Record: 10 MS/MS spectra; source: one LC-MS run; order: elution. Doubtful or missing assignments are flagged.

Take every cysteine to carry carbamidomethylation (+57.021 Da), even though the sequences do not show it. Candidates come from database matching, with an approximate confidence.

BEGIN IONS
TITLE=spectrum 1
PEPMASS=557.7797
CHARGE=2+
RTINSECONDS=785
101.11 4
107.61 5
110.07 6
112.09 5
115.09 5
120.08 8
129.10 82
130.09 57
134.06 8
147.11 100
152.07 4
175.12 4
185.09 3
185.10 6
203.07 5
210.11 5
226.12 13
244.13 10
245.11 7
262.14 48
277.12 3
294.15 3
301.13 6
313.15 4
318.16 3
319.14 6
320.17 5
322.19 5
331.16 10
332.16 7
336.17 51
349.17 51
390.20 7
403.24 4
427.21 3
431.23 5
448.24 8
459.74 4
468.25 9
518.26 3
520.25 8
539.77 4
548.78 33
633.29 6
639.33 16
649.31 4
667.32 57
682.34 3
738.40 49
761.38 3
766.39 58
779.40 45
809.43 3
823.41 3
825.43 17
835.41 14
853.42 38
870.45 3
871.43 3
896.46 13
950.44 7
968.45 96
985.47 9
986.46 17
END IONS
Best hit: no peptide assigned

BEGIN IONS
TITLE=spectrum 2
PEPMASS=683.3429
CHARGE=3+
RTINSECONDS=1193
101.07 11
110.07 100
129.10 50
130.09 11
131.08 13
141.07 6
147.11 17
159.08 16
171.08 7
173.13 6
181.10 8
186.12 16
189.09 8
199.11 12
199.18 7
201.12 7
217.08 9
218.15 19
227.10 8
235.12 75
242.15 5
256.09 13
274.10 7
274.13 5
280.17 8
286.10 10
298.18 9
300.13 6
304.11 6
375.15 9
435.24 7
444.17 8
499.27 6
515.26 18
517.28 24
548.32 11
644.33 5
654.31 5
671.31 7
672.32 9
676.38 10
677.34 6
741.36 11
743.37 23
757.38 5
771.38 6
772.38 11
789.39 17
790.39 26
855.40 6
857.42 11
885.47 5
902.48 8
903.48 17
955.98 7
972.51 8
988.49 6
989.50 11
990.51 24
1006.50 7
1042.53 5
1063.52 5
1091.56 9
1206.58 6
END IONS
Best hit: HPTVLQNTDGKNPEPW[Oxidation]AK
Estimated probability: 55%
Could also be: HPTVLQNTDGKNPEP[Oxidation]WAK 15%
The doubt is over which residue is modified.
Interpreted peaks (first sequence): Q immonium at 101.07, H immonium at 110.07, y1-H2O at 129.10, y1-NH3 at 130.09, y1 at 147.11, internal-PT-H2O at 181.10, internal-GK at 186.12, internal-TD-CO at 189.09, internal-PT at 199.11, y2-NH3 at 201.12, internal-TD at 217.08, y2 at 218.15, internal-PE at 227.10, b2 at 235.12, internal-LQ at 242.15, internal-TDG-H2O at 256.09, internal-TDG at 274.10, internal-PTV-H2O at 280.17, internal-PTV at 298.18, internal-PW[Oxidation] at 300.13, b4 at 435.24, y4-H2O at 499.27, y4 at 517.28, b5 at 548.32, b12-H2O²⁺ at 644.33, b6 at 676.38, prec-H2O³⁺ at 677.34, y6 at 743.37, b14-H2O²⁺ at 757.38, y7 at 857.42, y17²⁺ at 955.98, b9-H2O at 988.49, b9 at 1006.50, y9 at 1042.53, b10 at 1063.52

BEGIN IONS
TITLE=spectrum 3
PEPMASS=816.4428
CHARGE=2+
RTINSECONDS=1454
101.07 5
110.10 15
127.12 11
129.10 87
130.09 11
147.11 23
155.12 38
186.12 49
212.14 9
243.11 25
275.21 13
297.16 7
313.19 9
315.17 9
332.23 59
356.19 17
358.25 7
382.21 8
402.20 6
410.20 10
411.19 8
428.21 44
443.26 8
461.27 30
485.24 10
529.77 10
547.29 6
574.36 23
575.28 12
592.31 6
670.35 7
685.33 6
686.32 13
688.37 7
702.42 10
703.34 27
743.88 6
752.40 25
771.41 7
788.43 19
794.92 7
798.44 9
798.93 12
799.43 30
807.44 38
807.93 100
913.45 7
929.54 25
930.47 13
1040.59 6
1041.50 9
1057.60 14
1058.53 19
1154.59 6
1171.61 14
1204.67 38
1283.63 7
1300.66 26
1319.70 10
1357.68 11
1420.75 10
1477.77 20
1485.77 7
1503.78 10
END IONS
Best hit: [Delta:H(2)C(2)]-KGTDFQLNQLEGKK
Estimated probability: 85%
Mods: an acetaldehyde adduct on the N-terminus | Mass error: +1.9 ppm | Cleavages seen: 12 of 13
Interpreted peaks: Q immonium at 101.07, a1 at 127.12, y1-H2O at 129.10, y1-NH3 at 130.09, y1 at 147.11, b1 at 155.12, internal-GK at 186.12, b2 at 212.14, internal-NQ at 243.11, y2 at 275.21, internal-EGK-H2O at 297.16, b3 at 313.19, internal-EGK at 315.17, y3 at 332.23, internal-QLN at 356.19, b4-H2O at 410.20, b4-NH3 at 411.19, b4 at 428.21, y4-H2O at 443.26, y4 at 461.27, internal-NQLE at 485.24, b9²⁺ at 529.77, a5 at 547.29, y5 at 574.36, b5 at 575.28, b6-H2O at 685.33, b6-NH3 at 686.32, y6 at 702.42, b6 at 703.34, y7-H2O at 798.44, y7-NH3 at 799.43, prec-H2O²⁺ at 807.44, prec-NH3²⁺ at 807.93, b8-NH3 at 913.45, y8 at 929.54, b8 at 930.47, b9-NH3 at 1041.50, y9 at 1057.60, b9 at 1058.53, b10-NH3 at 1154.59, b10 at 1171.61, y10 at 1204.67, b11-NH3 at 1283.63, b11 at 1300.66, y11 at 1319.70, b12 at 1357.68, y12 at 1420.75, y13 at 1477.77, b13 at 1485.77

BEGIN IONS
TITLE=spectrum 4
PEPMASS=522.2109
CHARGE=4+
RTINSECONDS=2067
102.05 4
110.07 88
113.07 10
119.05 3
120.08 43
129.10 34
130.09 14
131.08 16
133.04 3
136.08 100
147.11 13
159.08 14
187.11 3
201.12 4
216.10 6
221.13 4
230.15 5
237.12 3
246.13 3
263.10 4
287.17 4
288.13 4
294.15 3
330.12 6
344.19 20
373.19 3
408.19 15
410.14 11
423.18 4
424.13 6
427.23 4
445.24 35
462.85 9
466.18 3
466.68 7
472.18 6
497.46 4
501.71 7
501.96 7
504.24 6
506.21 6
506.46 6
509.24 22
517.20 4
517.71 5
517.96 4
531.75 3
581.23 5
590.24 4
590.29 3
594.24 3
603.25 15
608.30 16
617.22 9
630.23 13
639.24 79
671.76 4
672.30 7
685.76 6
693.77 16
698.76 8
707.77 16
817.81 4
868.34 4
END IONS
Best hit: GTFDVECLTTDHYTGGM[Oxidation]K with a calcium ion in place of two protons (+37.947 Da) (unlocalised)
Estimated probability: 40%
Interpreted peaks: H immonium at 110.07, F immonium at 120.08, y1-H2O at 129.10, y1-NH3 at 130.09, a2 at 131.08, C(cam) immonium at 133.04, Y immonium at 136.08, y1 at 147.11, b2 at 159.08, internal-TGG at 216.10, y2-CH4SO at 230.15, internal-FD at 263.10, y3-CH4SO at 287.17, b3-H2O at 288.13, y2 at 294.15, y4-CH4SO at 344.19, y4 at 408.19, y5-CH4SO at 445.24, prec-CH4SO⁴⁺ at 506.21, prec-CH4SO⁴⁺ isotope at 506.46, y5 at 509.24, internal-TDHY at 517.20, prec-H2O⁴⁺ at 517.71, prec-NH3⁴⁺ at 517.96, y15³⁺ at 594.24, y6-CH4SO at 608.30, y6 at 672.30, b12-H2O²⁺ at 698.76, b12²⁺ at 707.77, b15²⁺ at 868.34

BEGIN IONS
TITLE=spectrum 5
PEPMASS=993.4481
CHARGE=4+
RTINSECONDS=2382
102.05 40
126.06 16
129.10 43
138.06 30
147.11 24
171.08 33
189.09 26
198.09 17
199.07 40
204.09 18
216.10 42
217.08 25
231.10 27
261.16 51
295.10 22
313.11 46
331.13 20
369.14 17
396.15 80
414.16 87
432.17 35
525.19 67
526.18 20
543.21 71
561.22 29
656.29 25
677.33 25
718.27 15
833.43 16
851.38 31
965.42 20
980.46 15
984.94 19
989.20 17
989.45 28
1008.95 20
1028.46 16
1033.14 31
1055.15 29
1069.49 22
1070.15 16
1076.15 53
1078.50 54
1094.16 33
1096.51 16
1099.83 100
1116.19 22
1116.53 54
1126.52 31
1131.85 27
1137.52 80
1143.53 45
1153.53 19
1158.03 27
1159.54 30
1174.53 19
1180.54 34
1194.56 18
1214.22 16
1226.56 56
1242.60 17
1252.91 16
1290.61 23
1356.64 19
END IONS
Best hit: ESNTELAEDCEIKHLGQSLDCNANVYM[Oxidation]RPW[Trp->Kynurenin]ENK
Estimated probability: 85%
Mods: oxidation on M27 and oxidation to kynurenine on W30 | Mass error: +1.6 ppm | Cleavages seen: 20 of 32 | From protein: Kininogen-1 (Kng1, O08677)
Interpreted peaks: a1 at 102.05, y1-H2O at 129.10, y1 at 147.11, a2 at 189.09, internal-NT-H2O at 198.09, b2-H2O at 199.07, internal-NT at 216.10, b2 at 217.08, internal-TE at 231.10, y2 at 261.16, b3-H2O at 313.11, b3 at 331.13, b4-H2O at 414.16, b4 at 432.17, b5-H2O at 543.21, b5 at 561.22, b6-H2O at 656.29, y5 at 677.33, y6 at 833.43, y13²⁺ at 851.38, y7 at 980.46, prec-NH3⁴⁺ at 989.20, prec-NH3⁴⁺ isotope at 989.45, y16²⁺ at 1008.95, y25³⁺ at 1033.14, b19-NH3²⁺ at 1069.49, y26³⁺ at 1076.15, y27³⁺ at 1099.83, y28³⁺ at 1137.52, y8 at 1143.53, y19²⁺ at 1158.03, y29³⁺ at 1180.54, y20-CH4SO²⁺ at 1194.56, y30³⁺ at 1214.22, y20²⁺ at 1226.56, y9 at 1242.60, y21²⁺ at 1290.61, y10 at 1356.64

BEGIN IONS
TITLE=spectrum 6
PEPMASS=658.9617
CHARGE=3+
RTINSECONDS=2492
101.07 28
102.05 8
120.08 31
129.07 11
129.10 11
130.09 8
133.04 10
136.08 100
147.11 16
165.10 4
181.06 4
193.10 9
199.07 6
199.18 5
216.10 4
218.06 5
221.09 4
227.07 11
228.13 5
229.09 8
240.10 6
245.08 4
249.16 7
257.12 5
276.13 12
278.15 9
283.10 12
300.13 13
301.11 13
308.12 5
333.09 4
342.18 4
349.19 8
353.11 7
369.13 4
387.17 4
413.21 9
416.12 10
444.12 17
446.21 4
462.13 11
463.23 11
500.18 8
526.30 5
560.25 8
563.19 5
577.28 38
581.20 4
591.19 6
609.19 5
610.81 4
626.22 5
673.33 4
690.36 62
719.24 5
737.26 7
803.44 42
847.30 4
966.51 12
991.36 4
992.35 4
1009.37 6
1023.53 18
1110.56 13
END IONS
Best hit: EN[Deamidated]GCFQQSGYLLNNAMK
Estimated probability: 98%
Mods: deamidation on N2 | Mass error: +1.1 ppm | Cleavages seen: 14 of 16 | From protein: Pregnancy zone protein (Pzp, Q61838)
Interpreted peaks: Q immonium at 101.07, a1 at 102.05, F immonium at 120.08, y1-H2O at 129.10, y1-NH3 at 130.09, C(cam) immonium at 133.04, Y immonium at 136.08, y1 at 147.11, internal-GY-CO at 193.10, internal-QS at 216.10, internal-GC at 218.06, internal-GY at 221.09, b2-H2O at 227.07, internal-LN at 228.13, internal-NN at 229.09, b2 at 245.08, internal-QQ at 257.12, internal-FQ at 276.13, y2 at 278.15, internal-NNA at 300.13, internal-SGY at 308.12, internal-N[Deamidated]GC at 333.09, internal-LNN at 342.18, y3 at 349.19, internal-LNNA at 413.21, b4-H2O at 444.12, y4-NH3 at 446.21, b4 at 462.13, y4 at 463.23, y5-NH3 at 560.25, y5 at 577.28, a5 at 581.20, b5-H2O at 591.19, b5 at 609.19, y11-H2O²⁺ at 610.81, y6-NH3 at 673.33, y6 at 690.36, b6-H2O at 719.24, b6 at 737.26, y7 at 803.44, b7-H2O at 847.30, y8 at 966.51, b9-H2O at 991.36, b9-NH3 at 992.35, b9 at 1009.37, y9 at 1023.53, y10 at 1110.56

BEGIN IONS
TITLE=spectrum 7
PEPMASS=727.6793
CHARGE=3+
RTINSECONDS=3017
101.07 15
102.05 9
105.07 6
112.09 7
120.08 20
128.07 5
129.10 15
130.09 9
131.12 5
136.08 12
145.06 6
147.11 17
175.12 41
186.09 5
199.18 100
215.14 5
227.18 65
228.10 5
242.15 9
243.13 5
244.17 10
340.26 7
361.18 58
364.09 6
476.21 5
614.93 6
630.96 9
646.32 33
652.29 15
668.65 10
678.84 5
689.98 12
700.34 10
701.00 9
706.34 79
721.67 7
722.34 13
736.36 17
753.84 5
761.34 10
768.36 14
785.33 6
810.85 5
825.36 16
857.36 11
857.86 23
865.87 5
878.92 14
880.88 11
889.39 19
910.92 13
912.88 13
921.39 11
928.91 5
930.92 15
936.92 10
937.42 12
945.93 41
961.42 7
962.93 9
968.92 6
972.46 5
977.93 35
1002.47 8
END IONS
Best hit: IILQGSPVVQM[Oxidation]AEDAVDGER + a potassium ion in place of a proton (+37.956 Da) (site open)
Estimated probability: 40%
Interpreted peaks: Q immonium at 101.07, E immonium at 102.05, R-NH3 immonium at 112.09, internal-GS at 145.06, y1 at 175.12, internal-QG at 186.09, a2 at 199.18, b2 at 227.18, internal-LQ at 242.15, b3 at 340.26, y3 at 361.18, y4 at 476.21, y6 at 646.32, y18³⁺ at 652.29, y19³⁺ at 689.98, prec-CH4SO³⁺ at 706.34, prec-H2O³⁺ at 721.67, y7 at 761.34, y14²⁺ at 785.33, y16-CH4SO²⁺ at 825.36, y16²⁺ at 857.36, y17-CH4SO²⁺ at 889.39, y17-NH3²⁺ at 912.88, y17²⁺ at 921.39, y18-CH4SO²⁺ at 945.93, y18-H2O²⁺ at 968.92, y18²⁺ at 977.93

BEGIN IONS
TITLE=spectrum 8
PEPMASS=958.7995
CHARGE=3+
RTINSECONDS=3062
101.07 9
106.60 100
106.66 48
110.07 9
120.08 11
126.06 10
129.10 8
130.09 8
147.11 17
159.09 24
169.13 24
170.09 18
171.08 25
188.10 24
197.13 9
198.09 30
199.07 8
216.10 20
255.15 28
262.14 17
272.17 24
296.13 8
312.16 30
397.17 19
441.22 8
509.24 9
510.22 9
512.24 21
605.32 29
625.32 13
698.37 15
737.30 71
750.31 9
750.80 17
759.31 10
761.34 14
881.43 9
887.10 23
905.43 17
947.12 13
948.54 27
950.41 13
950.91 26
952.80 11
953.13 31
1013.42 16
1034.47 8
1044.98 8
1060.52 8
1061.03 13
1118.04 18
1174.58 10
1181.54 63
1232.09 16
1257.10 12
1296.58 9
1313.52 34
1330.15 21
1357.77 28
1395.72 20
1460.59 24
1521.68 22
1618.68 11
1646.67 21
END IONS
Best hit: QSPVDIDTATAQHDPALQPLLISYDK plus a calcium ion in place of two protons (+37.947 Da), site not determined
Estimated probability: 40%
Interpreted peaks: a1 at 101.07, H immonium at 110.07, y1-H2O at 129.10, y1-NH3 at 130.09, y1 at 147.11, a2 at 188.10, b2-H2O at 198.09, b2-NH3 at 199.07, b2 at 216.10, y2 at 262.14, b3-NH3 at 296.13, internal-PVD at 312.16, b5-H2O at 509.24, b5-NH3 at 510.22, y4 at 512.24, y5 at 625.32, b14-H2O²⁺ at 750.31, b14-NH3²⁺ at 750.80, b14²⁺ at 759.31, y24³⁺ at 887.10, y8 at 948.54, prec-H2O³⁺ at 952.80, prec-NH3³⁺ at 953.13, y19²⁺ at 1060.52, y19²⁺ isotope at 1061.03, y20²⁺ at 1118.04, y21²⁺ at 1174.58, y22²⁺ at 1232.09, y24²⁺ at 1330.15, y12 at 1357.77

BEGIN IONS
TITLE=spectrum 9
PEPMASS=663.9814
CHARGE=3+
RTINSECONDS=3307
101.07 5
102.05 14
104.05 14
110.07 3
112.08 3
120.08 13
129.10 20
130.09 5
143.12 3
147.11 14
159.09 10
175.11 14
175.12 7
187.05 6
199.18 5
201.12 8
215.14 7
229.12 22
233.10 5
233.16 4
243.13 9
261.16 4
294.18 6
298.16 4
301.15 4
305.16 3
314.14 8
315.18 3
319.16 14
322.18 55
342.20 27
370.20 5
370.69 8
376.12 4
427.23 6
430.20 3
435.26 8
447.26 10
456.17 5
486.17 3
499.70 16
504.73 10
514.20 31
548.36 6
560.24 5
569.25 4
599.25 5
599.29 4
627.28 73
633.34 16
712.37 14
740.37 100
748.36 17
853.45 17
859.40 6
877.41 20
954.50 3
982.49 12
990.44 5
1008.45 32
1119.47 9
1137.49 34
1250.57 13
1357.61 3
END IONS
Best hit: M[Oxidation]GPT[Dehydrated]ELLIEMEDWKGDK
Estimated probability: 45%
Could also be: M[Oxidation]GPTE[Dehydrated]LLIEMEDWKGDK 35%
The doubt is over which residue is modified.
From protein: Fibrinogen beta chain (Fgb, Q8K0E8)
Interpreted peaks (first sequence): E immonium at 102.05, M immonium at 104.05, y1-H2O at 129.10, y1-NH3 at 130.09, y1 at 147.11, W immonium at 159.09, b2-H2O at 187.05, internal-EL-CO at 215.14, internal-EL at 243.13, y3-H2O at 301.15, internal-WK at 315.18, y3 at 319.16, internal-MED at 376.12, y7-H2O²⁺ at 430.20, y4 at 447.26, y8²⁺ at 504.73, b5 at 514.20, y9-H2O²⁺ at 560.24, y9²⁺ at 569.25, a6 at 599.29, b6 at 627.28, y5 at 633.34, a7 at 712.37, b7 at 740.37, y6 at 748.36, b8 at 853.45, y7-H2O at 859.40, y7 at 877.41, a9 at 954.50, b9 at 982.49, y8-H2O at 990.44, y8 at 1008.45, y9-H2O at 1119.47, y9 at 1137.49, y10 at 1250.57, b12 at 1357.61

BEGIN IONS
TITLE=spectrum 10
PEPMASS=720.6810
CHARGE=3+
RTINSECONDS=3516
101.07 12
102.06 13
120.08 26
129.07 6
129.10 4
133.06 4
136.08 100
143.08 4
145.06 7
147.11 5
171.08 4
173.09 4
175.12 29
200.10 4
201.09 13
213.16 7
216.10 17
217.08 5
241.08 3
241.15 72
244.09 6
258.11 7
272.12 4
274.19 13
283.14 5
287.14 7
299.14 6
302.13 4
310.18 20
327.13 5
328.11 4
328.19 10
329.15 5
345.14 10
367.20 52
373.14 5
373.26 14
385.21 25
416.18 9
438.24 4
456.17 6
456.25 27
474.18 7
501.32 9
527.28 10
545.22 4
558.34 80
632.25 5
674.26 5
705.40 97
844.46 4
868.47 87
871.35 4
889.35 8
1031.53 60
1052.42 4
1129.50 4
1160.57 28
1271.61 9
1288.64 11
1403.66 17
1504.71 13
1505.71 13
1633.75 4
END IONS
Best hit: [Formyl]-IVSGAAETDQEYYFGQVVR
Estimated probability: 70%
Could also be: IVS[Formyl]GAAETDQEYYFGQVVR 15%
The doubt is over which residue is modified.
From protein: Complement factor H (Cfh, P06909)
Interpreted peaks (first sequence): Q immonium at 101.07, E immonium at 102.06, F immonium at 120.08, internal-GA at 129.07, Y immonium at 136.08, internal-AA at 143.08, internal-SG at 145.06, internal-AE-CO at 173.09, y1 at 175.12, internal-GAA at 200.10, internal-AE at 201.09, a2 at 213.16, internal-SGA at 216.10, internal-TD at 217.08, b2 at 241.15, internal-DQ at 244.09, internal-QE at 258.11, internal-AAE at 272.12, y2 at 274.19, internal-SGAA at 287.14, internal-YY-CO at 299.14, internal-AET at 302.13, b3-H2O at 310.18, internal-YY at 327.13, b3 at 328.19, internal-GAAE at 329.15, internal-TDQ at 345.14, b4-H2O at 367.20, internal-DQE at 373.14, y3 at 373.26, b4 at 385.21, b5-H2O at 438.24, b5 at 456.25, internal-ETDQ at 474.18, y4 at 501.32, b6 at 527.28, y5 at 558.34, y6 at 705.40, y7 at 868.47, y8 at 1031.53, b11 at 1129.50, y9 at 1160.57, y10-NH3 at 1271.61, y10 at 1288.64, y11 at 1403.66, y12 at 1504.71, y12 isotope at 1505.71, y13 at 1633.75

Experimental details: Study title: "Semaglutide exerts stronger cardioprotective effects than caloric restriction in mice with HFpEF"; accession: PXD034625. Organism: Mus musculus. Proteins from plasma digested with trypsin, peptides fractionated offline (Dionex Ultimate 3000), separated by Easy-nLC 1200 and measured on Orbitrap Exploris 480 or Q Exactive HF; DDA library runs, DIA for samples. Sample conditions: material: blood plasma. The peptides result from digestion with trypsin. Fragmentation was carried out by HCD.